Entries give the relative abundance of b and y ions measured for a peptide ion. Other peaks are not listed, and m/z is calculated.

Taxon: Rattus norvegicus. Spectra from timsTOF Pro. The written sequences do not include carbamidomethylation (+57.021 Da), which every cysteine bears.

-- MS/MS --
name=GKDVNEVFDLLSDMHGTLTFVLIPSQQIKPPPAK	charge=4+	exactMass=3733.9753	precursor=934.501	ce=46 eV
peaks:
412.255, 0.44 y4
445.224, 0.51 b8++
509.308, 0.65 y5
595.848, 0.55 y11++
615.822, 0.89 b11++
637.403, 1.00 y6
652.390, 0.65 y12++
878.546, 0.64 y8
882.525, 0.85 y16++
929.936, 0.56 b17++
986.478, 0.80 b18++
989.590, 0.36 y18++
1037.001, 0.82 b19++
1086.631, 0.32 y20++
1093.636, 0.08 y10
1110.536, 0.50 b20++
1190.689, 0.34 y11
1216.612, 0.50 b22++

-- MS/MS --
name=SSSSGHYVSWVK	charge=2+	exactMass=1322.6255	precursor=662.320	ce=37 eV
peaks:
246.181, 0.47 y2
262.103, 0.27 b3
432.261, 0.24 y3
519.293, 0.54 y4
543.216, 0.50 b6
618.361, 0.37 y5
706.279, 0.68 b7
781.424, 1.00 y6
805.348, 0.42 b8
892.380, 0.96 b9
918.483, 0.17 y7
975.505, 0.27 y8
1062.537, 0.16 y9
1078.459, 0.25 b10
1149.569, 0.24 y10
1177.527, 0.22 b11
1236.601, 0.15 y11

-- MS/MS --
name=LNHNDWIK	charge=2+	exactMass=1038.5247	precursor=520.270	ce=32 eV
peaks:
260.197, 0.66 y2
365.193, 0.39 b3
446.276, 0.77 y3
479.236, 0.45 b4
561.303, 0.56 y4
594.263, 0.76 b5
675.346, 0.51 y5
780.342, 0.84 b6
812.405, 1.00 y6
893.426, 0.75 b7
926.448, 0.19 y7

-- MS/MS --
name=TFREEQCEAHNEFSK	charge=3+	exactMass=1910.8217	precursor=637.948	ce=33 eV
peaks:
416.701, 1.00 y7++
561.238, 0.27 y9++
624.299, 0.25 y5
644.772, 0.28 b10++
663.310, 0.47 b5
701.794, 0.74 b11++
761.358, 0.21 y6
766.315, 0.41 b12++
791.368, 0.27 b6
832.395, 0.28 y7
1151.479, 0.18 b9

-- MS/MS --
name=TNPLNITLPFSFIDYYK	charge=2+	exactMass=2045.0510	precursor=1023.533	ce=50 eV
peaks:
216.098, 0.69 b2
310.176, 0.62 y2
313.151, 0.66 b3
426.235, 1.00 b4
540.278, 0.76 b5
588.266, 0.81 y4
653.362, 0.56 b6
701.350, 0.83 y5
754.409, 0.24 b7
848.419, 0.71 y6
867.493, 0.86 b8
1179.572, 0.84 y9
1292.656, 0.33 y10
1393.704, 0.45 y11
1506.788, 0.70 y12

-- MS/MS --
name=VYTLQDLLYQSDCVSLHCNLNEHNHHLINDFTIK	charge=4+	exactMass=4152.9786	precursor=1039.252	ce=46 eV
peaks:
364.187, 0.58 b3
477.271, 0.19 b4
508.313, 0.45 y4
605.329, 0.20 b5
676.359, 0.55 y11++
720.356, 0.50 b6
833.440, 0.08 b7
946.524, 0.44 b8
1100.610, 0.62 y9
1228.598, 1.00 y20++

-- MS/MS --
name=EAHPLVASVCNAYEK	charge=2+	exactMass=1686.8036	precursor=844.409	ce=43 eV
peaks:
338.146, 1.00 b3
435.199, 0.58 b4
439.219, 0.16 y3
510.256, 0.30 y4
624.299, 0.22 y5
647.351, 0.37 b6
718.388, 0.45 b7
784.329, 0.19 y6
805.420, 0.45 b8
970.430, 0.17 y8
1041.467, 0.66 y9
1064.519, 0.31 b10
1140.535, 0.15 y10
1253.620, 0.08 y11
1350.672, 0.15 y12

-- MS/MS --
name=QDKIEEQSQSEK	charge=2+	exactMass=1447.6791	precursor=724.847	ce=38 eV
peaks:
485.272, 1.00 b4
578.278, 0.67 y5
706.337, 0.26 y6
743.357, 0.29 b6
835.379, 0.76 y7
964.422, 0.42 y8
1077.506, 0.52 y9

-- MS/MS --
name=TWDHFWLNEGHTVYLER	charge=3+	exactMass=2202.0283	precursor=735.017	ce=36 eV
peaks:
288.134, 0.68 b2
304.162, 0.40 y2
403.161, 0.33 b3
417.246, 0.36 y3
437.188, 0.57 b6++
459.246, 0.62 y7++
487.756, 0.68 y8++
540.220, 1.00 b4
550.751, 0.58 b8++
580.309, 0.44 y4
609.299, 0.92 y10++
665.841, 0.74 y11++
679.377, 0.35 y5
687.289, 0.76 b5
712.313, 0.72 b11++
758.881, 0.78 y12++
762.836, 0.58 b12++
780.425, 0.47 y6
832.415, 0.89 y13++
873.368, 0.22 b6
900.944, 0.43 y14++
917.484, 0.49 y7
950.444, 0.46 b15++
958.458, 0.74 y15++
974.505, 0.28 y8
986.452, 0.17 b7
1100.495, 0.53 b8
1103.548, 0.17 y9
1229.537, 0.16 b9
1330.675, 0.49 y11

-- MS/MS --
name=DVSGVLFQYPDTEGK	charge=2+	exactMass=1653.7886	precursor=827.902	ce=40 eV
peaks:
204.134, 0.25 y2
215.103, 0.33 b2
302.135, 0.20 b3
333.177, 0.34 y3
359.156, 0.41 b4
434.225, 0.29 y4
458.225, 0.57 b5
549.251, 0.04 y5
571.309, 0.22 b6
646.304, 0.78 y6
718.377, 0.19 b7
809.368, 1.00 y7
846.436, 0.20 b8
937.426, 0.59 y8
1009.499, 0.15 b9
1084.495, 0.30 y9
1197.579, 0.17 y10
1296.647, 0.22 y11
1322.626, 0.07 b12
1353.668, 0.12 y12
1440.701, 0.07 y13

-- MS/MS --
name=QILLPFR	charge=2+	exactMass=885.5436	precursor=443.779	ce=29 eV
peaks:
242.150, 0.14 b2
322.187, 0.18 y2
419.240, 1.00 y3
468.318, 0.08 b4
532.324, 0.41 y4
645.408, 0.88 y5
758.492, 0.31 y6

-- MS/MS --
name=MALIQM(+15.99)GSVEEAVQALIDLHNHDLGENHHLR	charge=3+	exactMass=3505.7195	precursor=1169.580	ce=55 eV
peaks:
316.169, 1.00 b3
425.262, 0.36 y3
429.253, 0.08 b4
557.312, 0.90 b5
562.321, 0.24 y4
671.324, 1.00 y11++
676.364, 0.45 y5
704.347, 0.44 b6
739.853, 0.68 y12++
796.395, 0.68 y13++
805.406, 0.78 y6
848.400, 0.43 b8
862.428, 0.42 y7
975.512, 0.46 y8
1083.550, 0.44 b20++
1090.539, 0.17 y9
1280.636, 0.64 y22++
1330.170, 0.57 y23++
1341.641, 0.08 y11
1402.197, 0.45 y25++
1475.715, 0.39 y26++
1478.700, 0.38 y12
1539.744, 0.66 y27++
1591.784, 0.49 y13
1596.286, 0.37 y28++

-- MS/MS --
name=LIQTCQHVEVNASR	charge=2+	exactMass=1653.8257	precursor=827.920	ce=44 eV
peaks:
456.282, 0.58 b4
546.299, 0.87 y5
675.342, 0.40 y6
774.410, 0.85 y7
881.430, 0.98 b7
911.469, 1.00 y8
980.498, 0.67 b8
1039.528, 0.69 y9
1199.559, 0.52 y10
1393.689, 0.81 b12
1428.665, 0.46 y12

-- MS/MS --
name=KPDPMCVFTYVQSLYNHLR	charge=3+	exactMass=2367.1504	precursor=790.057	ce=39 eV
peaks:
288.203, 0.29 y2
341.182, 0.76 b3
438.235, 0.75 b4
515.775, 0.88 y8++
538.749, 0.58 b9++
539.305, 0.36 y4
565.309, 0.40 y9++
569.275, 0.24 b5
620.280, 0.89 b10++
646.841, 0.94 y10++
669.815, 0.70 b11++
702.368, 1.00 y5
777.360, 0.75 b13++
815.452, 0.85 y6
828.374, 0.21 b7
833.902, 0.57 b14++
902.484, 0.30 y7
975.443, 0.46 b8
1014.495, 0.69 y16++
1030.543, 0.49 y8
1076.490, 0.45 b9
1120.535, 0.39 y18++
1129.611, 0.53 y9
1239.554, 0.52 b10
1338.622, 0.23 b11